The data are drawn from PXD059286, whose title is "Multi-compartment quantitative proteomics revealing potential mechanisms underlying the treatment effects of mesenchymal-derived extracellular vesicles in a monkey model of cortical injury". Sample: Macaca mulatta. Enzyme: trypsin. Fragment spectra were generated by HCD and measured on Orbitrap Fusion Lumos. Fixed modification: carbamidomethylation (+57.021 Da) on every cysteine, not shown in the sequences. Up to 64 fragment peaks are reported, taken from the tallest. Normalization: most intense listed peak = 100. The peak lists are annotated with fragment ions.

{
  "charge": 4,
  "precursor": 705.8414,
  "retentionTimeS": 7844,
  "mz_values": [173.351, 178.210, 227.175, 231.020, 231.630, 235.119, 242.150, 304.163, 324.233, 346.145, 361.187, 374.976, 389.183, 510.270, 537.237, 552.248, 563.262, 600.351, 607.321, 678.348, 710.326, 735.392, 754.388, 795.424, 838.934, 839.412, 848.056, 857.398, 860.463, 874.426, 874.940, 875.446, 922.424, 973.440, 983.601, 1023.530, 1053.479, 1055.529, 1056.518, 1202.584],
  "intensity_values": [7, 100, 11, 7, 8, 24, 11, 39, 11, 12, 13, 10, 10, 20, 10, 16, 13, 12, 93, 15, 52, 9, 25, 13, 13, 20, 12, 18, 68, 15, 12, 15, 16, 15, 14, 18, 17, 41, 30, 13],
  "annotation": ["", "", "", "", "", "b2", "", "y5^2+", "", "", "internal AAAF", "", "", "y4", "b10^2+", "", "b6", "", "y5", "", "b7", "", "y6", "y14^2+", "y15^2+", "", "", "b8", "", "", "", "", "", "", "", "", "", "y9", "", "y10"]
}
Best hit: HPDAAAFFDTASTGKTFPGFFPSTFR
Match confidence: good
Also possible: nothing close
Formula: C133H182N32O37
Monoisotopic mass: 2819.3344 Da
Error: +0.8 ppm
Bonds covered: 12 of 25
Measured neutral mass: 2819.336 Da
Residues whose order the peaks leave open: H1-P2, D3-A6, D9-T10, T13-T16, P18-F20, S23-R26